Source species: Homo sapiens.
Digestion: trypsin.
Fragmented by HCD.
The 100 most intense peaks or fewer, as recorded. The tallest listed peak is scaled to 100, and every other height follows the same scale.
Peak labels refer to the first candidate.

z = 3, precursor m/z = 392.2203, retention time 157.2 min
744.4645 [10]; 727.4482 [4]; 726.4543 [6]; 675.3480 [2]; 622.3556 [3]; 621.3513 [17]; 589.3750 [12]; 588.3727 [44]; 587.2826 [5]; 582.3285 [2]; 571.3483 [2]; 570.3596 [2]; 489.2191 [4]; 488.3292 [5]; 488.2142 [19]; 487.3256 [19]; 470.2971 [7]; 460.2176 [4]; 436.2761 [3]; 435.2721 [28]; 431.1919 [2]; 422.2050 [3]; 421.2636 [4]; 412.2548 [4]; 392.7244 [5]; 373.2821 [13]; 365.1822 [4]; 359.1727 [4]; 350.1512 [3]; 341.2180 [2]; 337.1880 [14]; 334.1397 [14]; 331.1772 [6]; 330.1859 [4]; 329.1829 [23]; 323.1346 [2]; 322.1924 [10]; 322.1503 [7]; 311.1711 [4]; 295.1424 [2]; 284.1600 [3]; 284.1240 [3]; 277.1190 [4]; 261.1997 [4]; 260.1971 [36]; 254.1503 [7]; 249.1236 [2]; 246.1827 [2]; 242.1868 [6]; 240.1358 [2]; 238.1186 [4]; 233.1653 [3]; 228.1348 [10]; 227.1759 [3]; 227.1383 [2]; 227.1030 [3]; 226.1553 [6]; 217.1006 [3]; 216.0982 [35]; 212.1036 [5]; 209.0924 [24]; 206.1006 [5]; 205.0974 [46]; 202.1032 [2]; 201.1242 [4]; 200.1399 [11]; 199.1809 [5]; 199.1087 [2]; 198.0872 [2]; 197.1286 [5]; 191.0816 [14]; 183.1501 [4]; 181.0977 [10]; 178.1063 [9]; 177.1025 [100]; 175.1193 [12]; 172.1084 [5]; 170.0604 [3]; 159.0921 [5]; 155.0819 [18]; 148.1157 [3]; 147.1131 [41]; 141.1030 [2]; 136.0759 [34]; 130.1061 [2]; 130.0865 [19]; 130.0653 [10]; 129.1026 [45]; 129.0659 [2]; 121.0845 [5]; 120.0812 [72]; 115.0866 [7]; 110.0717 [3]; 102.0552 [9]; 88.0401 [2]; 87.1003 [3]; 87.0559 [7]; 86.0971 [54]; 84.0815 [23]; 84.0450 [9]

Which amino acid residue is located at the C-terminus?
Lysine, i.e. K.

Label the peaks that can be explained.
y1 +K at 147.1131; y2 +L at 260.1971; y3 +I at 373.2821; y4 +N at 487.3256; y5 +T at 588.3727; y7 +GV at 744.4645; y8²⁺ +P at 421.2636; b2 +GF at 205.0974; b3 +E at 334.1397; b4 +P at 431.1919; b5 +G at 488.2142; b6 +V at 587.2826; y1-H2O at 129.1026; y1-NH3 at 130.0865; y2-H2O at 242.1868; y4-NH3 at 470.2971; y5-H2O at 570.3596; y5-NH3 at 571.3483; y7-H2O at 726.4543; y8-H2O²⁺ at 412.2548; a2 at 177.1025; a5 at 460.2176; internal-PG at 155.0819; internal-TN-H2O at 198.0872; internal-EP-CO at 199.1087; internal-IL-CO at 199.1809; internal-NI-CO at 200.1399; internal-VT at 201.1242; internal-EP-H2O at 209.0924; internal-TN at 216.0982; internal-EP at 227.1030; internal-IL at 227.1759; internal-NI at 228.1348; internal-FE-CO at 249.1236; internal-PGV at 254.1503; internal-FE at 277.1190; internal-EPG at 284.1240; internal-TNI-H2O at 311.1711; internal-TNI at 329.1829; internal-NIL at 341.2180; internal-PGVTNI at 582.3285; imm E-H2O at 84.0450; imm K-NH3 at 84.0815; imm L/I at 86.0971; imm N at 87.0559; imm E at 102.0552; imm F at 120.0812; imm L/I M+1 at 87.1003; imm F M+1 at 121.0845; y1-H2O M+1 at 130.1061; y1 M+1 at 148.1157; a2 M+1 at 178.1063; b2 M+1 at 206.1006; internal-TN M+1 at 217.1006; y2 M+1 at 261.1997; internal-TNI M+1 at 330.1859; y4 M+1 at 488.3292; b5 M+1 at 489.2191; y5 M+1 at 589.3750

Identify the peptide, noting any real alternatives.
1. GFEPGVTNILK (confidence 99%)

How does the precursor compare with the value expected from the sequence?
Calc. m/z 392.2204, error -0.3 ppm.

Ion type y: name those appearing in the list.
y1, y2, y3, y4, y5, y7 and y8.

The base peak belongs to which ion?
Peak m/z 177.1025 -> a2: the first 2 residues (GF), charge 1+, minus CO.

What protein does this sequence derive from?
Periostin (POSTN, Q15063), residues 576 to 586.